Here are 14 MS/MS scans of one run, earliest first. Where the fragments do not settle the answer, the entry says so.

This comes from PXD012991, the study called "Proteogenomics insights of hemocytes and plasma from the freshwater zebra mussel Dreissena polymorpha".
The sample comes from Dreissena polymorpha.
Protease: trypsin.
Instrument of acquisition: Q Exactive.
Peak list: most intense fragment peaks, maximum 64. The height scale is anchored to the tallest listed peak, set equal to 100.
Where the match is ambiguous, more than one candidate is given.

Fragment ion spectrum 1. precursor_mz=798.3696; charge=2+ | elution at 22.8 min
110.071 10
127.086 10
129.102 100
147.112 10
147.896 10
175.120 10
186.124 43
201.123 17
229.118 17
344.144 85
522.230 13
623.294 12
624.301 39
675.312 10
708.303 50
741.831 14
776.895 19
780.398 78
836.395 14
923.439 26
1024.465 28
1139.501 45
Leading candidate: LDDLDTSKGEC[Propionamide]SGGK
Est. probability: 0.70
Lower-ranked matches: n/a
Identified fragments: 129.102 [y1-H2O] | 147.112 [y1] | 186.124 [y2-H2O] | 201.123 [a2] | 229.118 [b2] | 344.144 [b3] | 522.230 [y5] | 675.312 [y13-H2O^2+] | 708.303 [y7] | 741.831 [y14^2+] | 836.395 [y8] | 923.439 [y9] | 1024.465 [y10] | 1139.501 [y11]

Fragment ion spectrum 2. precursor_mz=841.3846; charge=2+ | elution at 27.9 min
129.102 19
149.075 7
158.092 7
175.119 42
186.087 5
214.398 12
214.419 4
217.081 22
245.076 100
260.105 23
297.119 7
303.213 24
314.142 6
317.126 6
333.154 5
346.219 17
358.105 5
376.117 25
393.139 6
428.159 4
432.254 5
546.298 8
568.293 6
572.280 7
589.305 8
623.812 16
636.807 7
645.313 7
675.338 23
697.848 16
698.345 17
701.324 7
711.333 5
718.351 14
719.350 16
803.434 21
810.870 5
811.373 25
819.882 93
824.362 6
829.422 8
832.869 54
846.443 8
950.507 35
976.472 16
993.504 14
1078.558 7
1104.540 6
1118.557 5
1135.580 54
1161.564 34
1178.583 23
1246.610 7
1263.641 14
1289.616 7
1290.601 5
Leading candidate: no reliable match

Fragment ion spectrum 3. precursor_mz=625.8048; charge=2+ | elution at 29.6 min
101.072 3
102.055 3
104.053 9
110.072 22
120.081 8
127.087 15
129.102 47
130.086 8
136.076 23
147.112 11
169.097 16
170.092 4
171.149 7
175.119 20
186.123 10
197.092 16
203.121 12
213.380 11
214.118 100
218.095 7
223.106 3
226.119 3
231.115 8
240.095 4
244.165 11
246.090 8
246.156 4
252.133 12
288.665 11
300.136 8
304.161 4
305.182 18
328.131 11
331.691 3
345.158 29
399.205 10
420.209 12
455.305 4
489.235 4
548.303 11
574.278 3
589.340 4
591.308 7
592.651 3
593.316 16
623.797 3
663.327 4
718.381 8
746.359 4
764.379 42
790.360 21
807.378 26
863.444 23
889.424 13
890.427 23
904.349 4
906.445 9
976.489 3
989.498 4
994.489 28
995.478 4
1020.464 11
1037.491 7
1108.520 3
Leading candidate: VNMVTDK[Carbamyl]DTGK
Est. probability: 0.55
Lower-ranked matches: n/a
Identified fragments: 104.053 [imm. M] | 129.102 [y1-H2O] | 130.086 [y1-NH3] | 147.112 [y1] | 186.123 [a2] | 197.092 [b2-NH3] | 203.121 [MV-CO internal] | 214.118 [b2] | 218.095 [NM-CO internal] | 231.115 [MV internal] | 246.090 [NM internal] | 305.182 [y3] | 328.131 [b3-NH3] | 345.158 [b3] | 420.209 [y4] | 574.278 [y5-NH3] | 591.308 [y5] | 790.360 [y7-NH3] | 807.378 [y7] | 889.424 [y8-NH3] | 906.445 [y8] | 1020.464 [y9-NH3] | 1037.491 [y9]

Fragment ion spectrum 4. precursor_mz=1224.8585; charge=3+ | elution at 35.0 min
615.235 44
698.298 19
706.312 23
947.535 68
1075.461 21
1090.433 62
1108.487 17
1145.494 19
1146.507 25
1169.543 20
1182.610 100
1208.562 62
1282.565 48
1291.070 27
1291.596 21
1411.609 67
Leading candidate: SMMQHTSTGIAHEPQEEN[Deamidated]QSKVEPDATENDEAE selected as M+2
Est. probability: 0.25
Lower-ranked matches: SMMQHTSTGIAHEPQEENQSKVEPDATENDEAE selected as M+3 (0.20); SMMQHTSTGIAHEPQEENQ[Deamidated]SKVEPDATENDEAE selected as M+2 (0.05); SMMQHTSTGIAHEPQ[Deamidated]EENQSKVEPDATENDEAE selected as M+2 (0.05)
Identified fragments for the leading candidate: 615.235 [b5] | 706.312 [b13^2+] | 1090.433 [y10] | 1145.494 [b11] | 1282.565 [b12] | 1291.070 [b23^2+] | 1411.609 [b13]

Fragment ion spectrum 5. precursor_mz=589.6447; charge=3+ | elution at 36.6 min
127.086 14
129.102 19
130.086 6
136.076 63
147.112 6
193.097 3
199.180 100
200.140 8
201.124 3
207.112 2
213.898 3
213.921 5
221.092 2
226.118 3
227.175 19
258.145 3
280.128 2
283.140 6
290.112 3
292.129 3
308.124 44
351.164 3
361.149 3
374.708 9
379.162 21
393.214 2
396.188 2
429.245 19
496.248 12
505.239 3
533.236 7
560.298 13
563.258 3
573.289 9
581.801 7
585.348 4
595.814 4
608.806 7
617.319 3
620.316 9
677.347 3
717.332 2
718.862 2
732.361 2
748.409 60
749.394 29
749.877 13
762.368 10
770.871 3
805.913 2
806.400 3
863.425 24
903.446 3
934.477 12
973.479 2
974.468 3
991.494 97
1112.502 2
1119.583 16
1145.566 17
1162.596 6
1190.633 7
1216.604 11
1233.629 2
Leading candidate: IISGYAK[Carbamyl]GADYRPGQK
Est. probability: 0.90
Lower-ranked matches: n/a
Mods: carbamylation on K7
Elemental formula: C78H123N23O24
Cleavages seen: 10 of 15
Residues whose order the peaks leave open: S3-Y5, P13-Q15
Identified fragments: 129.102 [y1-H2O] | 130.086 [y1-NH3] | 136.076 [imm. Y] | 147.112 [y1] | 193.097 [GY-CO internal] | 199.180 [a2] | 201.124 [IS internal] | 221.092 [GY internal] | 227.175 [b2] | 258.145 [y2-NH3] | 283.140 [PGQ internal] | 290.112 [SGY-H2O internal] | 292.129 [GYA internal] | 308.124 [SGY internal] | 374.708 [y6^2+] | 379.162 [SGYA internal] | 429.245 [y4] | 496.248 [y9^2+] | 573.289 [y10-NH3^2+] | 581.801 [y10^2+] | 585.348 [y5] | 608.806 [y11-NH3^2+] | 617.319 [y11^2+] | 748.409 [y6] | 762.368 [y14-NH3^2+] | 770.871 [y14^2+] | 863.425 [y7] | 934.477 [y8] | 973.479 [y9-H2O] | 974.468 [y9-NH3] | 991.494 [y9] | 1145.566 [y10-NH3] | 1162.596 [y10] | 1216.604 [y11-NH3] | 1233.629 [y11]

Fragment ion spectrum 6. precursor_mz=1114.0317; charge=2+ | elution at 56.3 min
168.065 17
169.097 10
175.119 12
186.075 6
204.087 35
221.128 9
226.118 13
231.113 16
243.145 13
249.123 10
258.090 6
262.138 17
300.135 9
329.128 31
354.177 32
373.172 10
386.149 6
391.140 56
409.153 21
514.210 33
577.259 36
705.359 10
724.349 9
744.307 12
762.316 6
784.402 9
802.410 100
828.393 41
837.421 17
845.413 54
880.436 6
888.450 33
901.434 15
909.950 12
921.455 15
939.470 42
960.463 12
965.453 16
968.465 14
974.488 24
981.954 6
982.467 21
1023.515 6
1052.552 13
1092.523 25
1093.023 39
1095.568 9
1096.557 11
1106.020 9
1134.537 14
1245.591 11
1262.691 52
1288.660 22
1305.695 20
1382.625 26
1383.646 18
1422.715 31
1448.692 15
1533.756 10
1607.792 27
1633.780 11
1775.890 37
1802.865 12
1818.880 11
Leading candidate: no reliable match

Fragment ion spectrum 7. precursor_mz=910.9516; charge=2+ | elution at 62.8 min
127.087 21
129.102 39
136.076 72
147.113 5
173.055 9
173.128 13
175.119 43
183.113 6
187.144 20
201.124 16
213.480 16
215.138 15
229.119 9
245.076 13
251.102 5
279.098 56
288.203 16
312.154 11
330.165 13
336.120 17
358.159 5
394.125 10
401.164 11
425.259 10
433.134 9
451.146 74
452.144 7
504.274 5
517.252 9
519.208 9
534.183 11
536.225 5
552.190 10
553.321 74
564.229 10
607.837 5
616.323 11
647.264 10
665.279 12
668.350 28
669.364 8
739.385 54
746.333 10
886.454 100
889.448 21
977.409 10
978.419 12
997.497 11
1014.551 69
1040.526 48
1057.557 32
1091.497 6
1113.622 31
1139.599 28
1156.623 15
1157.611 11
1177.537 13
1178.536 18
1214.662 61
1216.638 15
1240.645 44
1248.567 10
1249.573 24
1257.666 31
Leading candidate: GDYDITVK[Carbamyl]FADQHIR
Est. probability: 0.90
Lower-ranked matches: n/a
Mods: carbamylation on K8
Elemental formula: C80H121N23O26
Cleavages seen: 13 of 14
Residues whose order the peaks leave open: G1-D2
Identified fragments: 136.076 [imm. Y] | 173.055 [b2] | 173.128 [TV-CO internal] | 175.119 [y1] | 183.113 [TV-H2O internal] | 187.144 [IT-CO internal] | 201.124 [TV internal] | 215.138 [IT internal] | 229.119 [DI internal] | 251.102 [DY-CO internal] | 279.098 [DY internal] | 288.203 [y2] | 312.154 [DIT-H2O internal] | 330.165 [DIT internal] | 336.120 [b3] | 394.125 [DYD internal] | 425.259 [y3] | 433.134 [b4-H2O] | 451.146 [b4] | 553.321 [y4] | 564.229 [b5] | 647.264 [b6-H2O] | 665.279 [b6] | 668.350 [y5] | 739.385 [y6] | 746.333 [b7-H2O] | 886.454 [y7] | 1040.526 [y8-NH3] | 1057.557 [y8] | 1139.599 [y9-NH3] | 1156.623 [y9] | 1240.645 [y10-NH3] | 1257.666 [y10]

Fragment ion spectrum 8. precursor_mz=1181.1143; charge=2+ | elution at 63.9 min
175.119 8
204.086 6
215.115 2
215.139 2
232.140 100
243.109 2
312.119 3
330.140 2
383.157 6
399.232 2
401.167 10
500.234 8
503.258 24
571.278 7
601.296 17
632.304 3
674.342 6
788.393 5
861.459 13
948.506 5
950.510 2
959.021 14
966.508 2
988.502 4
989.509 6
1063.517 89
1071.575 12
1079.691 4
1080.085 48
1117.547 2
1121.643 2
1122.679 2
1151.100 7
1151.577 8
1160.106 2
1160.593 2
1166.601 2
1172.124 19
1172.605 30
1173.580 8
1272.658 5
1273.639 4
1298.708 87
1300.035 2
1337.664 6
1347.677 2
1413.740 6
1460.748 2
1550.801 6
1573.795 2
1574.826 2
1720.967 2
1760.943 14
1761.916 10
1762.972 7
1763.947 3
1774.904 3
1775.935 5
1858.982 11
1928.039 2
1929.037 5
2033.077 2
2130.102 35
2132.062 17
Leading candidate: unassigned

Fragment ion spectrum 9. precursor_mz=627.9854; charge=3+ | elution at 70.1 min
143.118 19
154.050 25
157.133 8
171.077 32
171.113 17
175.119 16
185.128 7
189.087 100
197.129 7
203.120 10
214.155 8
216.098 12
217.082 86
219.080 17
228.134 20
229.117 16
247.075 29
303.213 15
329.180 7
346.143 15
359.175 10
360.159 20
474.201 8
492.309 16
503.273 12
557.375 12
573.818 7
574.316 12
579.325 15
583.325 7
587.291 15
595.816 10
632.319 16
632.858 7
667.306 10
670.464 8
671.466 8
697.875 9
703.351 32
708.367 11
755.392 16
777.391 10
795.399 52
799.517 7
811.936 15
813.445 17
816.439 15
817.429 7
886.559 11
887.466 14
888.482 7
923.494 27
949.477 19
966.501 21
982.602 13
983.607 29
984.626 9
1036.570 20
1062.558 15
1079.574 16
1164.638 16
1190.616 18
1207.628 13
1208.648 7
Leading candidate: no peptide assigned

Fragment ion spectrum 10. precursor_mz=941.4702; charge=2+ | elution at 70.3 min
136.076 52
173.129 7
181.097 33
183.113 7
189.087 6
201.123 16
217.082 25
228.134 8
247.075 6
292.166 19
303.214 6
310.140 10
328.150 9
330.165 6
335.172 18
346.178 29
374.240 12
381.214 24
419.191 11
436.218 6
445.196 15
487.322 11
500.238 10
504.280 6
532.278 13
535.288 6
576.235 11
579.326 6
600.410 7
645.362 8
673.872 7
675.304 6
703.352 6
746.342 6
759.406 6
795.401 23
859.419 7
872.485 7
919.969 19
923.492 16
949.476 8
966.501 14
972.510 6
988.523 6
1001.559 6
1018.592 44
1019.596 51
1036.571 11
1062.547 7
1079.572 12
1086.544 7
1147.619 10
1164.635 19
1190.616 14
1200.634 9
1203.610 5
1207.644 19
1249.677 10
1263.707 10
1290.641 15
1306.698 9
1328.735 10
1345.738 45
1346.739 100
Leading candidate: SEIDMVQIK[Carbamyl]SEFERK
Est. probability: 0.90
Lower-ranked matches: n/a
Mods: carbamylation on K9
Elemental formula: C80H132N22O28S
Cleavages seen: 9 of 14
Residues whose order the peaks leave open: S1-E2, Q7-I8, S10-E11, F12-E13, R14-K15
Identified fragments: 189.087 [a2] | 217.082 [b2] | 303.214 [y2] | 330.165 [b3] | 445.196 [b4] | 576.235 [b5] | 579.326 [y4] | 675.304 [b6] | 795.401 [y6] | 859.419 [b14-H2O^2+] | 949.476 [y7-NH3] | 966.501 [y7] | 1190.616 [y9-NH3] | 1207.644 [y9]

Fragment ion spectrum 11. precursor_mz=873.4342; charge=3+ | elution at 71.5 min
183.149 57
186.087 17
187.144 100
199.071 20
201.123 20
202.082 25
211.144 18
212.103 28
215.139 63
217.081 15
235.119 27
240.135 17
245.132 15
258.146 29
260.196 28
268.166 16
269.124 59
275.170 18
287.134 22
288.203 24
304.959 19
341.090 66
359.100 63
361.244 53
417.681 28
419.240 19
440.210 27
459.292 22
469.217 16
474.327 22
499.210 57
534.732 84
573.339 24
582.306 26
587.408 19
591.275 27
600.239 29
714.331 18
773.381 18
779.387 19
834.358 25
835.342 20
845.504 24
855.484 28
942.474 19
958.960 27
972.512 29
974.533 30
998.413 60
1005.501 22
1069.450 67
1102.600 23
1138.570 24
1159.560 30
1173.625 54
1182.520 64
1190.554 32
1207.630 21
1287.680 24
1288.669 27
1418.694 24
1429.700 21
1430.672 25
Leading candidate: QSC[Carbamidomethyl]IEPHYAIMNAQEEELLTIK selected as M+1
Est. probability: 0.65
Lower-ranked matches: Q[Deamidated]SC[Carbamidomethyl]IEPHYAIMNAQEEELLTIK (0.20)
Identified fragments for the leading candidate: 186.087 [NA internal] | 187.144 [LT-CO internal] | 199.071 [b2-NH3] | 215.139 [LT internal] | 235.119 [PH internal] | 245.132 [IM internal] | 260.196 [y2] | 359.100 [b3-NH3] | 361.244 [y3] | 417.681 [b7-H2O^2+] | 469.217 [PHYA internal] | 474.327 [y4] | 499.210 [b8-H2O^2+] | 534.732 [b9-H2O^2+] | 582.306 [PHYAI internal] | 587.408 [y5] | 591.275 [b10-H2O^2+] | 600.239 [b5-H2O] | 834.358 [b7-H2O] | 835.342 [b7-NH3] | 845.504 [y7] | 974.533 [y8] | 998.413 [b8-NH3] | 1069.450 [b9-NH3] | 1102.600 [y9] | 1173.625 [y10] | 1182.520 [b10-NH3] | 1287.680 [y11] | 1418.694 [y12]

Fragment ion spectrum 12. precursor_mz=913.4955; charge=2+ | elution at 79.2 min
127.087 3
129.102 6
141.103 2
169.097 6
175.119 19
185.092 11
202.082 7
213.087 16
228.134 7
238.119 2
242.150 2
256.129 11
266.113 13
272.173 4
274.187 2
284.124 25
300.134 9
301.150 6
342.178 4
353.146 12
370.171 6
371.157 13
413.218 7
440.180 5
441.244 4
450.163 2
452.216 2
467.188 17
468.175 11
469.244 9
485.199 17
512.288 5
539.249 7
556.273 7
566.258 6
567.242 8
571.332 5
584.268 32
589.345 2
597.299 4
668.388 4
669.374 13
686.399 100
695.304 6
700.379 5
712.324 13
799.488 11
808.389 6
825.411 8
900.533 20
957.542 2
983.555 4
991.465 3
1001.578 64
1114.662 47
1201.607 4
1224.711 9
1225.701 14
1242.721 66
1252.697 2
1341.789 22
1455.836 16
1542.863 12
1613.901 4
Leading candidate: DPASNVQITTIPW[Oxidation]IVR
Est. probability: 0.70
Lower-ranked matches: n/a
Identified fragments: 141.103 [PA-CO internal] | 169.097 [PA internal] | 175.119 [y1] | 185.092 [a2] | 202.082 [SN internal] | 213.087 [b2] | 228.134 [VQ internal] | 242.150 [QI internal] | 256.129 [a3] | 266.113 [b3-H2O] | 274.187 [y2] | 284.124 [b3] | 300.134 [PW[Oxidation] internal] | 301.150 [SNV internal] | 342.178 [NVQ internal] | 353.146 [b4-H2O] | 370.171 [PASN internal] | 371.157 [b4] | 413.218 [IPW[Oxidation] internal] | 467.188 [b5-H2O] | 468.175 [b5-NH3] | 469.244 [PASNV internal] | 485.199 [b5] | 512.288 [PW[Oxidation]IV internal] | 556.273 [a6] | 566.258 [b6-H2O] | 567.242 [b6-NH3] | 571.332 [y4-H2O] | 584.268 [b6] | 589.345 [y4] | 597.299 [PASNVQ internal] | 669.374 [y5-NH3] | 686.399 [y5] | 695.304 [b7-NH3] | 712.324 [b7] | 799.488 [y6] | 808.389 [b8-NH3] | 825.411 [b8] | 900.533 [y7] | 1001.578 [y8] | 1114.662 [y9] | 1224.711 [y10-H2O] | 1225.701 [y10-NH3] | 1242.721 [y10] | 1341.789 [y11] | 1455.836 [y12] | 1542.863 [y13] | 1613.901 [y14]

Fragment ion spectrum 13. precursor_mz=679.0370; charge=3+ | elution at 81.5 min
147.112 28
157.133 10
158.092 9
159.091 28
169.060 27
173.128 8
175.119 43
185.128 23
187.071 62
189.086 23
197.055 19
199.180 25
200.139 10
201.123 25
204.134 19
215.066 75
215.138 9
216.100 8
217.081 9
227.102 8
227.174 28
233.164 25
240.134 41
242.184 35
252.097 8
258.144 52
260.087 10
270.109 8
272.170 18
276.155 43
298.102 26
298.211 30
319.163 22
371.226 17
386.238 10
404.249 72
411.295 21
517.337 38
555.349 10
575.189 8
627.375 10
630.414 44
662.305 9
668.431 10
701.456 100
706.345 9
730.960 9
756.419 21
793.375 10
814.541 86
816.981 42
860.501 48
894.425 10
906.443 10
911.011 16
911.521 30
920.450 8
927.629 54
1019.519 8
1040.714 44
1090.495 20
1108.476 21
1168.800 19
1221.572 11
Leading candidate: [Acetyl]-GDTSGDYEKLLLALIKEK
Est. probability: 0.80
Lower-ranked matches: n/a
Identified fragments: 147.112 [y1] | 157.133 [LA-CO internal] | 185.128 [LA internal] | 187.071 [a2] | 189.086 [TS internal] | 197.055 [b2-H2O] | 199.180 [LL-CO internal] | 215.066 [b2] | 217.081 [DT internal] | 227.174 [LL internal] | 242.184 [KL internal] | 258.144 [y2-H2O] | 260.087 [SGD internal] | 276.155 [y2] | 298.102 [b3-H2O] | 298.211 [LLA internal] | 371.226 [EKL internal] | 386.238 [y3-H2O] | 404.249 [y3] | 411.295 [LLLA internal] | 517.337 [y4] | 575.189 [b6] | 630.414 [y5] | 701.456 [y6] | 730.960 [y12^2+] | 814.541 [y7] | 816.981 [y14^2+] | 860.501 [y15^2+] | 911.011 [y16^2+] | 911.521 [y16^2+ isotope] | 927.629 [y8] | 1040.714 [y9] | 1108.476 [b10] | 1168.800 [y10] | 1221.572 [b11]

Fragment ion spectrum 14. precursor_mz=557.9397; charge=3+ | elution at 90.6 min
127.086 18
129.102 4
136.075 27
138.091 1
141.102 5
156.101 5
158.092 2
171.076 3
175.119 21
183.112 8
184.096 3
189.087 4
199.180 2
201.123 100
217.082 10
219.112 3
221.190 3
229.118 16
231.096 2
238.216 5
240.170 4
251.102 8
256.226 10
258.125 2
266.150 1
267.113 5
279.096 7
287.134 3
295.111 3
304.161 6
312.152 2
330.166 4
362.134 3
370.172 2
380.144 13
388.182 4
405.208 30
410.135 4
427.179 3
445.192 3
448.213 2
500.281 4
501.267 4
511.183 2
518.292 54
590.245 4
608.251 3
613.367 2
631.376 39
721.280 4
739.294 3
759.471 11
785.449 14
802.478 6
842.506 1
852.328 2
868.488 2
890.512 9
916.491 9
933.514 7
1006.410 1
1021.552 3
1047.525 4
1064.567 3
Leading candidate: DLTDYMMK[Carbamyl]ILTER
Est. probability: 0.90
Lower-ranked matches: n/a
Mods: carbamylation on K8
Elemental formula: C71H118N18O24S2
Cleavages seen: 11 of 12
Residues whose order the peaks leave open: D1-L2
Identified fragments: 136.075 [imm. Y] | 158.092 [y1-NH3] | 175.119 [y1] | 189.087 [TD-CO internal] | 201.123 [a2] | 217.082 [TD internal] | 229.118 [b2] | 231.096 [TE internal] | 251.102 [DY-CO internal] | 267.113 [YM-CO internal] | 279.096 [DY internal] | 287.134 [y2-NH3] | 295.111 [YM internal] | 304.161 [y2] | 312.152 [b3-H2O] | 330.166 [b3] | 362.134 [TDY-H2O internal] | 380.144 [TDY internal] | 388.182 [y3-NH3] | 405.208 [y3] | 410.135 [DYM internal] | 427.179 [b4-H2O] | 445.192 [b4] | 500.281 [y4-H2O] | 501.267 [y4-NH3] | 511.183 [TDYM internal] | 518.292 [y4] | 590.245 [b5-H2O] | 608.251 [b5] | 613.367 [y5-H2O] | 631.376 [y5] | 721.280 [b6-H2O] | 739.294 [b6] | 785.449 [y6-NH3] | 802.478 [y6] | 852.328 [b7-H2O] | 916.491 [y7-NH3] | 933.514 [y7] | 1047.525 [y8-NH3]